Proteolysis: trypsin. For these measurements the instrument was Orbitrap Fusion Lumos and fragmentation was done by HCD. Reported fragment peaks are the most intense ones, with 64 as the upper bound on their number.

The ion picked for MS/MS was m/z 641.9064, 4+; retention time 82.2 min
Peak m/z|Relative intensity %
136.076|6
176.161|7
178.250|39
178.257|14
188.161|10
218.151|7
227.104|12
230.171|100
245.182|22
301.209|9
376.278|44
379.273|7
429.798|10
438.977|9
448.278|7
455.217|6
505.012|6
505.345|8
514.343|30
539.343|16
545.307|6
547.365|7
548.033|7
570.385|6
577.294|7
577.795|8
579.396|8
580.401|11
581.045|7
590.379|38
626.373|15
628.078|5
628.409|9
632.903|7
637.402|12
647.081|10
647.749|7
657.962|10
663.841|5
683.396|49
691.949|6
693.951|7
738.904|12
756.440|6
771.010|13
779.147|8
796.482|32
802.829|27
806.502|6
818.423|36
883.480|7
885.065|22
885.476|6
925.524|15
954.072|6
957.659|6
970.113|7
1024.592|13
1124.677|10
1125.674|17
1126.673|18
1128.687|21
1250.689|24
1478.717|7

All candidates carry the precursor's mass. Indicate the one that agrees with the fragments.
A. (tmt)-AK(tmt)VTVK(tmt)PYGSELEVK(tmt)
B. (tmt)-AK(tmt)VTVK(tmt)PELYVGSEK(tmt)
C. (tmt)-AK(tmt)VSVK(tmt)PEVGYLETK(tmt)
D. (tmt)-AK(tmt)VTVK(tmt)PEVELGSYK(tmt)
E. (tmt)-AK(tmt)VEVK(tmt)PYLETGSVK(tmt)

D fits best.

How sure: 99%
Explained peaks: 376.28 y1; 539.34 y2; 626.37 y3; 683.40 y4; 796.48 y5; 925.52 y6; 1024.59 y7; 1250.69 y9; 954.07 y13++; 301.21 b1; 379.27 b3++; 429.80 b4++; 957.66 b5; 657.96 b6++; 438.98 b6+++; 771.01 b8++; 514.34 b8+++; 547.37 b9+++; 885.07 b10++; 590.38 b10+++; 628.08 b11+++; 970.11 b12++; 647.08 b12+++; 637.40 precursor-H2O++++; 227.10 int(PE); 455.22 int(PEVE); 136.08 immonium Y; 230.17 cleaved tag; 628.41 b11+++ isotope